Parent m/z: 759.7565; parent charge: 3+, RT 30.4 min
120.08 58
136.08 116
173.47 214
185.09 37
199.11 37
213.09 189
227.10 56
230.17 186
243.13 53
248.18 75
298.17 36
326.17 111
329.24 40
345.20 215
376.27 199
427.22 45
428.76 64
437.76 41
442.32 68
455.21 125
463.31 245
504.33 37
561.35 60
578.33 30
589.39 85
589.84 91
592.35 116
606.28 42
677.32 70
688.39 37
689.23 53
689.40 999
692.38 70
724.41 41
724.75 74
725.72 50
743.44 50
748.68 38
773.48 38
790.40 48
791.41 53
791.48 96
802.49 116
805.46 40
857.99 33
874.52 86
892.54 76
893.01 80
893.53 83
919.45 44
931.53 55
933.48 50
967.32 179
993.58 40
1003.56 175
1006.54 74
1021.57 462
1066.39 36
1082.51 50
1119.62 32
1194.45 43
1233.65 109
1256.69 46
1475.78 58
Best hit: [TMT6plex]-VIFTTTEPDLELPESK[TMT6plex], 0.99
PTMs: a TMT 6/10/11-plex tag on the N-terminus and a TMT 6/10/11-plex tag on K16; Chemical formula: C98[13C]8H171N19[15N]2O33; Precursor error: -3.5 ppm; Bonds covered: 13 of 15; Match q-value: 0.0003; Source protein: Ribosome biogenesis protein YTM1 (YTM1, G0SFB5); Measured neutral mass: 2276.248 Da; Order not fixed by the main ion series: P8-D9
Marked peaks: 689.40 is y4, 1021.57 is b7, 463.31 is y2, 345.20 is y4²⁺, 376.27 is y1, 213.09 is int PD, 230.17 is whole tag, 1003.56 is b7-H2O, 455.21 is int EPDL, 592.35 is y3, 802.49 is y5, 326.17 is int PDL, 1233.65 is b9, 791.48 is b5, 874.52 is b6-H2O, 589.39 is b3, 892.54 is b6, 442.32 is b2, 1475.78 is b11, 120.08 is immonium F, 227.10 is int EP, 931.53 is y6, 243.13 is int LE, 1256.69 is y9, 427.22 is int LPES, 993.58 is a7, 329.24 is b1, 773.48 is b5-H2O, 185.09 is int PD-CO, 199.11 is int EP-CO

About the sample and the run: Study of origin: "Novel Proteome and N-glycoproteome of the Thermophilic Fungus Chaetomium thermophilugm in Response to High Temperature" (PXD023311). organism=Thermochaetoides thermophila. The sample: strain: CGMCC 3.17990; material: mycelium; medium: CCM medium; time: 3 days growth; temperature: 30, 50 and 55 °C mixed in one TMT set; fraction: 13. The enzyme used for digestion was trypsin. Measured on Q Exactive Plus (HCD).